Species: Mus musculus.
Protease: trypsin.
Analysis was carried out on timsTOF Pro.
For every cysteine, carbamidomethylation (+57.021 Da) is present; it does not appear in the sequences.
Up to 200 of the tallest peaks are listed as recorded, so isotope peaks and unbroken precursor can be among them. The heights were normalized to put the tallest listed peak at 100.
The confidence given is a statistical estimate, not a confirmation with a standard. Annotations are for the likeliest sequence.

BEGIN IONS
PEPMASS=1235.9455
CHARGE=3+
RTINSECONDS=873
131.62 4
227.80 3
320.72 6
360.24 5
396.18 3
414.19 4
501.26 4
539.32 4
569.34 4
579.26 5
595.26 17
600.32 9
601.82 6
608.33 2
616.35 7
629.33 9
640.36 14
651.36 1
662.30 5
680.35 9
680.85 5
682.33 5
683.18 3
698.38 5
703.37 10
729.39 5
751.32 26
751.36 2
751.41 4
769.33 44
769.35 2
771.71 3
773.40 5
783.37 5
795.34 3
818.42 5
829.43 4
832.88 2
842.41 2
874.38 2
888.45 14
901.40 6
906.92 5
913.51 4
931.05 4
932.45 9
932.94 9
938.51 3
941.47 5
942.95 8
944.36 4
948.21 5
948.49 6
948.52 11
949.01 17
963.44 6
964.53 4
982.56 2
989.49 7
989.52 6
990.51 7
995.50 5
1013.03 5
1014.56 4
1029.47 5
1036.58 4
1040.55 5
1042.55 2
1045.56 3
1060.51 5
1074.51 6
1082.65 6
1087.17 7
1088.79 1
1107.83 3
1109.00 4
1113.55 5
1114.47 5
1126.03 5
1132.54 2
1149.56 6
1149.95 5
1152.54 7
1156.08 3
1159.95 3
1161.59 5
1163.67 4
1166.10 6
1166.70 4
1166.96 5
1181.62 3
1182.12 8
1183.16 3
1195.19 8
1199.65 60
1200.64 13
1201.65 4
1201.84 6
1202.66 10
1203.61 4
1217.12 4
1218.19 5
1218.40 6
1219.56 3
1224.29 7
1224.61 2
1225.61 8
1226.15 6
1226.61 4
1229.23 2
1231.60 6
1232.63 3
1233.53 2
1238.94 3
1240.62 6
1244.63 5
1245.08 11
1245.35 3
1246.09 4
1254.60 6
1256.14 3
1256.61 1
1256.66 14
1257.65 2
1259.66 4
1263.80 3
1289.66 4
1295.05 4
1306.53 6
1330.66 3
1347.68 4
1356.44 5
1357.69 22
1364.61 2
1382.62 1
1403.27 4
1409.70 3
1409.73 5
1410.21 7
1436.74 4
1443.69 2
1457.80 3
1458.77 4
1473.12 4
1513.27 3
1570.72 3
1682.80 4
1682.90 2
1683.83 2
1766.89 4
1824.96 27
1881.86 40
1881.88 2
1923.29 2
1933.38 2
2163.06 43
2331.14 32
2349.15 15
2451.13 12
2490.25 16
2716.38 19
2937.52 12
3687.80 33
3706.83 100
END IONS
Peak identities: 414.19 b5-H2O+, 595.26 b6+, 600.32 y11++, 616.35 y5+, 703.37 y6+, 751.32 b8-H2O+, 769.33 b8+, 888.45 y8+, 948.52 y19++, 963.44 b10+, 989.49 y9+, 1060.51 b11+, 1181.62 y11-H2O+, 1199.65 y11+, 1244.63 y24++, 1256.66 y12+, 1357.69 y13+, 1682.80 b17+, 1824.96 y18+, 1881.86 b19+, 2163.06 b22+, 2331.14 b24-H2O+, 2349.15 b24+, 2490.25 b26-NH3+, 2937.52 y29+
Proposed peptide: TTAGTYSSPPPASYSTLQAPALSVTGPITANSEQIAR (confidence 90%)
Modified residues: none
Elemental formula: C161H257N43O57
Monoisotopic mass: 3704.8533 Da
Precursor error: -10.4 ppm
Backbone bonds with an ion: 16 of 36
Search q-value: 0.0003
From protein: TOM1-like protein 2 (Tom1l2, Q5SRX1)
Protein positions: 187-223
Species: Mus musculus